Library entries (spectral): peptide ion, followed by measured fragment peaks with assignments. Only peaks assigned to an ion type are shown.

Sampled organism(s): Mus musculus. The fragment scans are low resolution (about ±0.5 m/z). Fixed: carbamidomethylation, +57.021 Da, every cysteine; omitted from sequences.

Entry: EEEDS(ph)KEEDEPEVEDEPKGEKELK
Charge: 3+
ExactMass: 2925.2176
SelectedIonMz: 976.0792
peaks:
  - mz: 259.09
    intensity: 100
    label: "b2"
  - mz: 388.14
    intensity: 21
    label: "b3"
  - mz: 399.70
    intensity: 28
    label: "b6(2+)"
  - mz: 416.27
    intensity: 38
    label: "y7(2+)"
  - mz: 464.22
    intensity: 39
    label: "b7(2+)"
  - mz: 517.32
    intensity: 25
    label: "y4"
  - mz: 528.74
    intensity: 19
    label: "b8(2+)"
  - mz: 798.39
    intensity: 76
    label: "b6"
  - mz: 799.39
    intensity: 18
    label: "b6 13C"
  - mz: 927.43
    intensity: 50
    label: "b7"
  - mz: 928.43
    intensity: 20
    label: "b7 13C"
  - mz: 1028.48
    intensity: 17
    label: "a8"
  - mz: 1056.47
    intensity: 41
    label: "b8"
  - mz: 1057.47
    intensity: 17
    label: "b8 13C"
Match confidence: near certain, 99%